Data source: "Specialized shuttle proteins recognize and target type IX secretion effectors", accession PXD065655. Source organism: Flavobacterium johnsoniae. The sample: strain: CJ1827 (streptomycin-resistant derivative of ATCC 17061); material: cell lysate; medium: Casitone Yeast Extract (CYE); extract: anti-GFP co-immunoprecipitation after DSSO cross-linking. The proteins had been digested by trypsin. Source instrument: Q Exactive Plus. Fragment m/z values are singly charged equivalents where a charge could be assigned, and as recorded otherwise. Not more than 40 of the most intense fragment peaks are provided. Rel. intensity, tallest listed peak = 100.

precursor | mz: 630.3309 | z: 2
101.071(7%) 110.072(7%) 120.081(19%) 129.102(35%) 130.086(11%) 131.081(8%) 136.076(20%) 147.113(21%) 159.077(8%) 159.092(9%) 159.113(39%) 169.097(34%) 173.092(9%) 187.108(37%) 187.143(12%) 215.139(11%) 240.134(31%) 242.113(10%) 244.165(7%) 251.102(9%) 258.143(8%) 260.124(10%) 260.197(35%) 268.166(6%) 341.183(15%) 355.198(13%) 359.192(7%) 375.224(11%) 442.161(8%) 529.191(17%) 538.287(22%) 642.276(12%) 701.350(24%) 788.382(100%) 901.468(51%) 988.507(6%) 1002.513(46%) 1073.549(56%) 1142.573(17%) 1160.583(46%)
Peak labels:
| m/z | ion |
|---|---|
| 147.11 | y1 +K |
| 260.20 | y2 +I |
| 375.22 | y3 +D |
| 538.29 | y4 +Y |
| 701.35 | y5 +Y |
| 788.38 | y6 +S |
| 901.47 | y7 +L |
| 1002.51 | y8 +T |
| 1073.55 | y9 +A |
| 1160.58 | y10 +S |
| 187.11 | b2 +VS |
| 258.14 | b3 +A |
| 359.19 | b4 +T |
| 129.10 | y1-H2O |
| 130.09 | y1-NH3 |
| 1142.57 | y10-H2O |
| 169.10 | b2-H2O |
| 240.13 | b3-H2O |
| 341.18 | b4-H2O |
| 159.11 | a2 |
| 131.08 | int SA-CO |
| 159.08 | int SA |
| 173.09 | int AT |
| 187.14 | int TL-CO |
| 215.14 | int TL |
| 242.11 | int SAT-H2O |
| 251.10 | int SY |
| 260.12 | int SAT |
| 442.16 | int YYD |
| 529.19 | int SYYD |
| 136.08 | imm Y |
Leading candidate: VSATLSYYDIK [99%]
Calculated mass: 1258.6445 Da; Mass error: +2.2 ppm; Intensity explained: 90%; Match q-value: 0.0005; From protein: Iron complex outermembrane recepter protein (SAMN05444388_11291, A0A1M5TY00); Residues: 626-636; Species: Flavobacterium johnsoniae; Neutral mass: 1258.647 Da; Order not fixed by the main ion series: none